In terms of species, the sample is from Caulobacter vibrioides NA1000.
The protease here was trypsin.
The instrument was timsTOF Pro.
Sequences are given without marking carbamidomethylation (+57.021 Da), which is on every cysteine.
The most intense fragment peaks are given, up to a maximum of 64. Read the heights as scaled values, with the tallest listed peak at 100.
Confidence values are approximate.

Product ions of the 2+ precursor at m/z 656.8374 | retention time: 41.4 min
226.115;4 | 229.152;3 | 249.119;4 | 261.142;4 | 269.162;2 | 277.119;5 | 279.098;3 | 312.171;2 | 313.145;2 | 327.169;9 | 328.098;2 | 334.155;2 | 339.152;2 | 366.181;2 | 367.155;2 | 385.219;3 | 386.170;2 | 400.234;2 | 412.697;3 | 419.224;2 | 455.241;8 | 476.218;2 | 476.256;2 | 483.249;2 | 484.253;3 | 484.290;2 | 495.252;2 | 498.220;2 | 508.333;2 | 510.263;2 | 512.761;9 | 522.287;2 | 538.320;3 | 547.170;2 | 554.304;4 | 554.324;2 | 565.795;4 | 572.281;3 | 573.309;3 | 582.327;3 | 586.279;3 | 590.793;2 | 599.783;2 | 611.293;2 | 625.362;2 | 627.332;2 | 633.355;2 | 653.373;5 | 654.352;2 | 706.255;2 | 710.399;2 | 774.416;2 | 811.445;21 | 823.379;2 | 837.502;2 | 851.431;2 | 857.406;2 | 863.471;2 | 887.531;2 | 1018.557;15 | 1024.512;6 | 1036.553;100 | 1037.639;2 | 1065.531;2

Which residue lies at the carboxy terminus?
The residue is histidine (H).

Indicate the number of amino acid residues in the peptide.
11 residues.

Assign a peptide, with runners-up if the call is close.
FEPQTGVVWLH
Match confidence: 99%

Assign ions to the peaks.
1036.553 y9
811.445 y7
1018.557 y9-H2O
327.169 int PQT
455.241 y3
653.373 y5
277.119 b2
249.119 a2
554.304 y4
582.327 int PQTGVV
710.399 y6
510.263 y9-NH3++
269.162 y2